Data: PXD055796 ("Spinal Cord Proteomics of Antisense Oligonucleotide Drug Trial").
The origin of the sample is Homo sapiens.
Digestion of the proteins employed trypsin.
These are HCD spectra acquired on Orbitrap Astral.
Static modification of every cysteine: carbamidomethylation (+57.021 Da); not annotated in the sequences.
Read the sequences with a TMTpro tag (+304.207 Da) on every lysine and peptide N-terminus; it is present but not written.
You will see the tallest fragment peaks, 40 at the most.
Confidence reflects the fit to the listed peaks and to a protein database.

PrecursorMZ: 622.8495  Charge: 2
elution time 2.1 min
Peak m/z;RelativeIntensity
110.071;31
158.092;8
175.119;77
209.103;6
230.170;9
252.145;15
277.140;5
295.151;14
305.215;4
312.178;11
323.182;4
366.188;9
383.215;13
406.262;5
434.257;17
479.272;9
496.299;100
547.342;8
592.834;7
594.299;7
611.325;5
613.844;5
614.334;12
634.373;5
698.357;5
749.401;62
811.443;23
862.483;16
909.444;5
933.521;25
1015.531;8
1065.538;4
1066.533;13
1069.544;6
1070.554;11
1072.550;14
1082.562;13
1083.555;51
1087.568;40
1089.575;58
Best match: ELSDIAHR
How sure: high
Other possibilities: none
Modifications: only the fixed ones; Formula: C47[13C]7H90N14[15N]2O17; Precursor error: -0.1 ppm; Cleavages seen: 7 of 7; Species: Homo sapiens; Observed mass: 1243.684 Da; Order taken from the database: none
Explained peaks: y1 at 175.119; y2 at 312.178; y3 at 383.215; y4 at 496.299; y5 at 611.325; y6 at 698.357; y7 at 811.443; b1 at 434.257; b2 at 547.342; b3 at 634.373; b4 at 749.401; b5 at 862.483; b6 at 933.521; y1-NH3 at 158.092; y2-NH3 at 295.151; y3-NH3 at 366.188; y4-NH3 at 479.272; y5-NH3 at 594.299; a1 at 406.262; precursor-H2O++ at 613.844; precursor-NH3++ at 614.334; int AH at 209.103; imm(H) at 110.071; whole tag at 305.215